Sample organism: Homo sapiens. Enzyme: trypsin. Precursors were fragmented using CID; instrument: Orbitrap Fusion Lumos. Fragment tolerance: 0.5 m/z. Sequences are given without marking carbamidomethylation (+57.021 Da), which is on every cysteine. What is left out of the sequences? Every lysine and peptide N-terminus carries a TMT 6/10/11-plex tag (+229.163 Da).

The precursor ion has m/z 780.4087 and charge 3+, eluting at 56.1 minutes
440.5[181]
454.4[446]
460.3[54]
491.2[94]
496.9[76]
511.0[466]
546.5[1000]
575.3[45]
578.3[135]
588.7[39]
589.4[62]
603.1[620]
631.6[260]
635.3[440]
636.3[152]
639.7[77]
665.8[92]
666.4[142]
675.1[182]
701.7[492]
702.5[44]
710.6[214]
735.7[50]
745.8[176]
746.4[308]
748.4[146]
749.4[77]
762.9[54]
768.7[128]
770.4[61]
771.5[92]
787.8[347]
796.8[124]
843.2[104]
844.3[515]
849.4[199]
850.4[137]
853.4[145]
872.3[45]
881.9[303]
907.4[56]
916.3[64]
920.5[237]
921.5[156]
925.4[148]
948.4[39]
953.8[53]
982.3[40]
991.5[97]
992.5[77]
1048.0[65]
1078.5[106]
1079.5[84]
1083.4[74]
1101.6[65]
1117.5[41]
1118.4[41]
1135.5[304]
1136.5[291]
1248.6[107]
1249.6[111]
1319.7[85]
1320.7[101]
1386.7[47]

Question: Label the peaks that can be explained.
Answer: 491.2 is y5; 578.3 is y6; 635.3 is y7; 748.4 is y8; 849.4 is y9; 920.5 is y10; 991.5 is y11; 1078.5 is y12; 1135.5 is y13; 1248.6 is y14; 1319.7 is y15; 770.4 is b7; 907.4 is b8; 454.4 is b8++; 511.0 is b9++; 546.5 is b10++; 603.1 is b11++; 631.6 is b12++; 675.1 is b13++; 710.6 is b14++; 745.8 is b15++; 796.8 is b16++; 853.4 is b17++; 881.9 is b18++; 925.4 is b19++; 953.8 is b20++; 982.3 is b21++; 636.3 is y7 iso1; 749.4 is y8 iso1; 850.4 is y9 iso1; 921.5 is y10 iso1; 1079.5 is y12 iso1

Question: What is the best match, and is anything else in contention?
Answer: GPGQGSGHLAIGSAATLGSGGMAR
How sure: near certain, 99%

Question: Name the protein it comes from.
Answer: Arf-GAP with coiled-coil, ANK repeat and PH domain-containing protein 1 (ACAP1, Q15027), residues 374 to 397.

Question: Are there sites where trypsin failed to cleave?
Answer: Missed cleavages: none.

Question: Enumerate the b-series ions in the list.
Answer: b7, b8, b9, b10, b11, b12, b13, b14, b15, b16, b17, b18, b19, b20 and b21.

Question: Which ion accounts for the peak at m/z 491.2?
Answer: The annotation at m/z 491.2 is y5, which stands for the last 5 residues (GGMAR), charge 1+.